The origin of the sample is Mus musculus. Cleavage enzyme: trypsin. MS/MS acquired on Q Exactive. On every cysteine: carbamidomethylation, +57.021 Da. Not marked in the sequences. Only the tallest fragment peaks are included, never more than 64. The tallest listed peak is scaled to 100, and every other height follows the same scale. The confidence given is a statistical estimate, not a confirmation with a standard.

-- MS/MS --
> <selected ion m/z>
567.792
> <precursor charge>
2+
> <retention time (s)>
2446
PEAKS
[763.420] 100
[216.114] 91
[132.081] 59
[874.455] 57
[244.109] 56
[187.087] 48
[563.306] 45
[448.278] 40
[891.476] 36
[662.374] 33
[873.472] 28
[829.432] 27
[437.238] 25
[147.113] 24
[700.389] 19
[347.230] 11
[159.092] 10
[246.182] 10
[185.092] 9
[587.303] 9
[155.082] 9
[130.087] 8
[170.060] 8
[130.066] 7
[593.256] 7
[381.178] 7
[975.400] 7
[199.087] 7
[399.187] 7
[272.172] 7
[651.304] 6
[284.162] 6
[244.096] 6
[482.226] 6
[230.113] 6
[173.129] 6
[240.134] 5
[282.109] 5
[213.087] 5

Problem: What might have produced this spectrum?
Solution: GWQTVDTTVK
Conf.: very strong, 99%

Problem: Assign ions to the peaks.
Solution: 763.42 [y7] | 216.11 [a2] | 874.46 [y8-NH3] | 244.11 [b2] | 563.31 [y5] | 448.28 [y4] | 891.48 [y8] | 662.37 [y6] | 873.47 [y8-H2O] | 437.24 [y8-H2O 2+] | 147.11 [y1] | 347.23 [y3] | 159.09 [immonium W] | 246.18 [y2] | 130.09 [y1-NH3] | 230.11 [internal-QT]